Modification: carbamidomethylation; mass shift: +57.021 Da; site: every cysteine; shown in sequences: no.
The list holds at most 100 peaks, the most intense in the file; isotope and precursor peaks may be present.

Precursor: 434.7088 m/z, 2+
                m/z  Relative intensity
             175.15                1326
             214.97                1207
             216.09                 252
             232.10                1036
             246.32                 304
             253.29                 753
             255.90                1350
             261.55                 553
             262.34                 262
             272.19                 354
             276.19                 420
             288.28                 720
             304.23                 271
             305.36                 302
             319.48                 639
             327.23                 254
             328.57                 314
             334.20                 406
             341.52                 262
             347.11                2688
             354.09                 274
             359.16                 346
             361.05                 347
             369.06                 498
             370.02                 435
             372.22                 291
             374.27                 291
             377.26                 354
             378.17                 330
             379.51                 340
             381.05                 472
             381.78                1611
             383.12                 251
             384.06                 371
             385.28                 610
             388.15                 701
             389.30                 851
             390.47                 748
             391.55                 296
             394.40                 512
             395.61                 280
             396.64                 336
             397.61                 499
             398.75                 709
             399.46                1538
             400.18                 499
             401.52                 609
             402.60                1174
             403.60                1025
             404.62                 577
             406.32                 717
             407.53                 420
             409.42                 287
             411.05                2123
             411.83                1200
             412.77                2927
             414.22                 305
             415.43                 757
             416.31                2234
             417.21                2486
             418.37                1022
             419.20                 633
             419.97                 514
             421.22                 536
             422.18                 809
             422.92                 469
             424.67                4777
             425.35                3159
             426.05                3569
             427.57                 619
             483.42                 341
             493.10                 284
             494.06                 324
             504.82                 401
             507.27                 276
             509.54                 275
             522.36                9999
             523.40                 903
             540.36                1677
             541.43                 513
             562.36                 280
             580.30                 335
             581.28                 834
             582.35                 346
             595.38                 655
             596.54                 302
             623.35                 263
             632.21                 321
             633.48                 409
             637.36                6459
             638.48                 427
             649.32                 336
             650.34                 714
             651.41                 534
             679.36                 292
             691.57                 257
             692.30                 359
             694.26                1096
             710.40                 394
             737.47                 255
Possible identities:
#1 ACDPHLR (confidence 98%)
Modified residues: only the fixed ones | Precursor mass error: +1.1 ppm | Bonds covered: 6 of 6 | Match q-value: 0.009 | Precursor neutral mass: 867.403 Da
Matched peaks: 175.15 is y1, 288.28 is y2, 425.35 is y3, 522.36 is y4, 637.36 is y5, 399.46 is y6(2+), 232.10 is b2, 347.11 is b3, 581.28 is b5, 694.26 is b6, 426.05 is precursor-H2O(2+), 523.40 is y4 13C, 582.35 is b5 13C, 638.48 is y5 13C

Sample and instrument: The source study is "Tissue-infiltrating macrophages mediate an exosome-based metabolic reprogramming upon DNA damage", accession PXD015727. Origin (species): Mus musculus. Experimental condition: run type: fraction series; material: bone marrow-derived macrophage conditioned medium; medium: serum-free medium; time: 24 hours culture; extract: SDS-PAGE gel slices, in-gel trypsin digest. Digestion was done with trypsin. The mass spectrometer was LTQ Orbitrap. Fragment tolerance: 0.5 m/z.